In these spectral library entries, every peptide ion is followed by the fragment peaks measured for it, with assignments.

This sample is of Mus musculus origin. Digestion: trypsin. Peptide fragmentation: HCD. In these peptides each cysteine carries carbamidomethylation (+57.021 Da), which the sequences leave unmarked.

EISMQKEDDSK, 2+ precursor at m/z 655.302
101.072 130 immonium Q
102.055 101 a1
104.053 135 immonium M
129.066 127
129.103 539 y1-18
130.086 145 y1-17
143.082 140
147.113 272 y1
170.118 90
191.085 150 internal SM-28
197.129 219
199.108 35
215.139 999 a2
216.134 89 y2-18
219.080 92 internal SM
225.123 100 b2-18
234.145 592 y2
239.150 81
240.135 162
243.134 122 b2
294.145 60
312.156 260 b3-18
330.166 110 b3
349.172 55 y3
367.198 87
373.173 36 internal KED
464.199 96 y4
488.200 111 internal KEDD
534.239 64 y9^2
534.739 81 y9^2 iso1
575.231 35 y5-18
593.242 151 y5
599.231 65
646.794 51 p-17^2
721.333 118 y6
832.372 135 y7-17
834.329 94
849.391 86 y7
980.434 85 y8
1067.470 187 y9
P(correct): 99%

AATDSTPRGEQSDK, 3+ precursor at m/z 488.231
101.072 105 immonium Q
102.056 89 immonium E
110.072 113
115.087 734 a2
129.066 103
129.103 999 y1-18
130.087 631 y1-17
143.082 471 b2
147.113 831 y1
156.077 95
161.092 102 internal ST-28
171.077 146 internal ST-18
173.093 98 internal AT
189.087 176 internal ST
201.124 122
217.082 198 internal TD
218.151 101
226.119 78 b3-18
244.129 96 b3
244.166 93
262.140 287 y2
349.172 156 y3
458.727 198 y8^2
471.258 80
509.253 82 y9^2
543.763 91 y10-18^2
552.768 558 y10^2
610.282 275 y11^2
613.305 145
660.805 381 y12^2
665.796 185
672.308 114
687.318 82 y13-18^2
696.324 111 y13^2
770.345 101
800.421 85
899.424 90 y8-17
916.451 265 y8
958.424 193
1174.499 101
P(correct): 99%

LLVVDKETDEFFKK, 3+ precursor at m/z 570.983
102.056 64 immonium E
104.053 76
110.072 272
120.081 350 immonium F
129.102 999 y1-18
130.086 226 y1-17
136.076 449
147.113 308 y1
169.097 52
171.149 187 internal VV-28
185.165 114 internal LV-28
187.108 43
193.097 256
199.144 67 internal VV
199.181 654 a2
209.092 39
213.160 66 internal LV
226.119 139
227.175 270 b2
244.129 134 internal DK
257.198 38 y2-18
260.197 72
275.208 142 y2
276.171 97 internal FK
286.140 39
292.129 39
294.181 52
422.276 64 y3
569.346 42 y4
586.302 55 y9^2
634.393 140
643.816 42 y10^2
644.318 46 y10^2 iso1
693.851 48
698.387 49 y5
742.885 40 y12^2
813.412 38 y6
914.465 87 y7
1043.506 85 y8
1286.623 43 y10
P(correct): 99%

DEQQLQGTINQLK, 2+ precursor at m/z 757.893
101.071 999 immonium Q
102.055 157 immonium E
110.072 140
120.081 120
129.066 128
129.103 504 y1-18
130.087 413 y1-17
134.874 278
136.076 134
146.093 116
147.113 688 y1
217.082 721 a2
228.134 145 internal IN
239.114 310
240.098 566
242.150 136 internal QL
243.109 186 internal NQ
245.077 908 b2
257.125 399 internal QQ
260.197 359 y2
302.098 360
353.183 175
356.193 348 internal INQ
370.245 126 y3-18
371.230 142 y3-17
373.136 547 b3
442.427 118
501.193 379 b4
502.301 618 y4
615.381 174 y5
625.287 121
674.378 132
716.424 134 y6
773.454 867 y7
883.502 134 y8-18
884.486 661 y8-17
916.512 196
1014.589 365 y9
1015.573 159
1125.621 121 y10-17
P(correct): 99%

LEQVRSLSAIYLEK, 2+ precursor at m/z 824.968
102.055 49 immonium E
119.050 42
120.081 41
129.103 476 y1-18
130.087 308 y1-17
136.076 877 immonium Y
147.113 495 y1
215.139 138 a2
222.124 43
240.134 162
243.134 147 b2
249.160 188 internal IY-28
258.145 571 y2-18
276.156 341 y2
277.155 144 internal IY
371.193 62 b3
389.239 278 y3
457.259 40 b8^2
478.780 69
483.773 81 b9-18^2
492.777 149 b9^2
535.322 83
549.319 48 b10^2
552.304 217 y4
626.361 64 b5
665.387 45 y5
798.484 39
853.451 42
913.510 101 b8
956.552 204 a9
984.548 813 b9
1069.637 487 a10
1097.632 999 b10
1232.701 487 a11
1260.696 680 b11
1345.785 388 a12
1373.780 227 b12
1474.830 153 a13
1502.823 226 b13
1520.843 45
P(correct): 99%

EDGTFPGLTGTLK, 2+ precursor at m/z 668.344
102.055 65 a1
120.081 521 immonium F
130.086 59 y1-17
131.082 167 internal GT-28
134.869 47
141.066 63 internal GT-18
147.113 125 y1
155.081 142 internal PG
159.076 55 internal GT
199.072 120
227.067 283 b2-18
228.097 61
242.114 44
245.077 50 b2
256.093 203
268.166 56 internal PGL
284.088 56 b3-18
321.120 151
339.130 136
349.114 161
351.202 51
357.139 42
360.028 45
361.244 48 y3
367.125 468
385.135 256 b4-18
393.739 173 y8^2
400.255 55 y4-18
418.266 46 y4
426.234 40 internal PGLTG
486.197 47
487.181 54
509.273 183
519.313 194 y5
622.356 60
632.401 42 y6
689.415 208 y7
768.460 186 y8-18
786.473 999 y8
933.540 168 y9
P(correct): 99%